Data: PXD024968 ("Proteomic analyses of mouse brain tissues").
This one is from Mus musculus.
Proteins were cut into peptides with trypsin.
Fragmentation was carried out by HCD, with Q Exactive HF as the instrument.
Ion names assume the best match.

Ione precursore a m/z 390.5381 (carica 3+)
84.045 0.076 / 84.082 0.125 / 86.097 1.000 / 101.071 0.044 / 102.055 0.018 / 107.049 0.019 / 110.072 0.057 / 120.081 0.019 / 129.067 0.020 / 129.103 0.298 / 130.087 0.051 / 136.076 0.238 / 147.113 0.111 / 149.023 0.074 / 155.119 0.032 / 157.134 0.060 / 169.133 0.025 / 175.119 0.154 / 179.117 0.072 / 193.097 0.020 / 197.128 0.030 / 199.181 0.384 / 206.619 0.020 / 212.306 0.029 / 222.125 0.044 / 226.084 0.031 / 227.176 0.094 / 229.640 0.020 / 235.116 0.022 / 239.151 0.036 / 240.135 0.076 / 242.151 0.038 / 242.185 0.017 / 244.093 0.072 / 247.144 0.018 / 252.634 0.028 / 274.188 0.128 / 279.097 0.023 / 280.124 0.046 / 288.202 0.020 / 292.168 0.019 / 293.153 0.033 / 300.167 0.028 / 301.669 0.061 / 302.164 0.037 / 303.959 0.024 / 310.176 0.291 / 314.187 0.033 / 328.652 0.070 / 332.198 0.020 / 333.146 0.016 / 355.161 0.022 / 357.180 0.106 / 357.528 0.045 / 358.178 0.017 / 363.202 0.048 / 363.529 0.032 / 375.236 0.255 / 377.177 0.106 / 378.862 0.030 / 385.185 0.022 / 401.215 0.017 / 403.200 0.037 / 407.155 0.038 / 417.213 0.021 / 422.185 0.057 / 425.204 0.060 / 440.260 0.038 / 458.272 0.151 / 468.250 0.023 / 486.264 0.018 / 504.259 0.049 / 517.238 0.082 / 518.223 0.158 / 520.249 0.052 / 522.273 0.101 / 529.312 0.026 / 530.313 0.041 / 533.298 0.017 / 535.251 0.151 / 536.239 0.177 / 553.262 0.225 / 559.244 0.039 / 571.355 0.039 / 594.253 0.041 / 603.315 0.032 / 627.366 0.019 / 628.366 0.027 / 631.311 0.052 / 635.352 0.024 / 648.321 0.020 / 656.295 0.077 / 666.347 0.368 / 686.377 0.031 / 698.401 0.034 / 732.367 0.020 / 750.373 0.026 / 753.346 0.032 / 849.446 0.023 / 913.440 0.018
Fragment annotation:
175.119 y1 +R
274.188 y2 +V
375.236 y3 +T
522.273 y4 +M[Oxidation]
635.352 y5 +I
750.373 y6 +D
913.440 y7 +Y
535.251 b4
179.117 y3-H2O^2+
458.272 y4-CH4SO
504.259 y4-H2O
252.634 y4-H2O^2+
571.355 y5-CH4SO
732.367 y6-H2O
849.446 y7-CH4SO
239.151 b2-H2O
240.135 b2-NH3
120.081 b2-H2O^2+
403.200 b3-NH3
517.238 b4-H2O
518.223 b4-NH3
631.311 b5-NH3
101.071 a1
84.045 imm. Q-NH3
84.082 imm. K-NH3
86.097 imm. L/I
136.076 imm. Y
Candidate: QKYDIM[Oxidation]TVR
How sure: secure, 99%
Calculated mass: 1168.5910 Da
Mass error: +1.2 ppm
Share of listed intensity explained: 43%
Backbone bonds with an ion: 7 of 8
From protein: Isoform B1e16 of Troponin T, fast skeletal muscle (Tnnt3, Q9QZ47-7)
Position in protein: 220-228
Observed mass: 1168.592 Da
Order not shown by the fragments: Q1-K2